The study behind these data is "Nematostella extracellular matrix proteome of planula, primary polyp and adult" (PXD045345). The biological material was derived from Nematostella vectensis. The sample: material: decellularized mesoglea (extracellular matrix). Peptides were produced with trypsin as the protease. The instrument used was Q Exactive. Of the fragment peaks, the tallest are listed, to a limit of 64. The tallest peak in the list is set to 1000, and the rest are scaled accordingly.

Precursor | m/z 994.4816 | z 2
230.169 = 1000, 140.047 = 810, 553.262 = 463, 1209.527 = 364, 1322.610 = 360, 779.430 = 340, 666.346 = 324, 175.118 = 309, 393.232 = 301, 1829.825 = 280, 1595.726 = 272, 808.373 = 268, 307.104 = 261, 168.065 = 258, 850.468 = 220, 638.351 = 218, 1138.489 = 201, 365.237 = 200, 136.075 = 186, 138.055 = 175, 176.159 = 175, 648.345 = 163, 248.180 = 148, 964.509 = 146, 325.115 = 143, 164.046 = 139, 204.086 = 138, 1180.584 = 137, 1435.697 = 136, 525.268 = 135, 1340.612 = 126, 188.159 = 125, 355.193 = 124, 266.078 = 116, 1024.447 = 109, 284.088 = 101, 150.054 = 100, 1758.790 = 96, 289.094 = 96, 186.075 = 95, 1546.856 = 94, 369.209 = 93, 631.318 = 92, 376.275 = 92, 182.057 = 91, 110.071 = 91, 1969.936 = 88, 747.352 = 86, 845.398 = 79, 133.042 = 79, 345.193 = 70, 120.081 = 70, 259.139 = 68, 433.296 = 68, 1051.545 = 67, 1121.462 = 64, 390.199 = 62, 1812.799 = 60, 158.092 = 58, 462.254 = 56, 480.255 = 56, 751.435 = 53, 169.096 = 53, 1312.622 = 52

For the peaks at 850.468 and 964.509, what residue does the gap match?
For a gap of 114.041, the match is asparagine (N), with residue mass 114.043.

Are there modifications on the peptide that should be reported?
Yes, it carries a TMT 6/10/11-plex tag on the N-terminus, carbamidomethylation on C2 and carbamidomethylation on C9.

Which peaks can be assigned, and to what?
  175.118 y1 +R
  480.255 y4 +GFT
  648.345 y6 +PA
  808.373 y7 +C(+57.02)
  1024.447 y9 +SE
  1138.489 y10 +N
  1209.527 y11 +A
  1322.610 y12 +L
  1435.697 y13 +I
  1595.726 y14 +C(+57.02)
  393.232 b1 +(+229.16)-Y
  553.262 b2 +C(+57.02)
  666.346 b3 +I
  779.430 b4 +L
  850.468 b5 +A
  964.509 b6 +N
  1051.545 b7 +S
  1180.584 b8 +E
  1340.612 b9 +C(+57.02)
  158.092 y1-NH3
  259.139 y2-NH3
  631.318 y6-NH3
  1121.462 y10-NH3
  365.237 a1
  525.268 a2
  638.351 a3
  751.435 a4
  1312.622 a9
  169.096 internal PA
  120.081 immonium F
  133.042 immonium C(cam)
  136.075 immonium Y
  230.169 intact tag

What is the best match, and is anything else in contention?
#1 (+229.16)-YC(+57.02)ILANSEC(+57.02)PAGFTR | firm, 99%

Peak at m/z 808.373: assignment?
For m/z 808.373, the assignment is y7: the last 7 residues (CPAGFTR), charge 1+.

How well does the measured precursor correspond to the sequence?
theoretical_mz=994.4820; error=-0.4 ppm.

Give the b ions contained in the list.
b1, b2, b3, b4, b5, b6, b7, b8 and b9.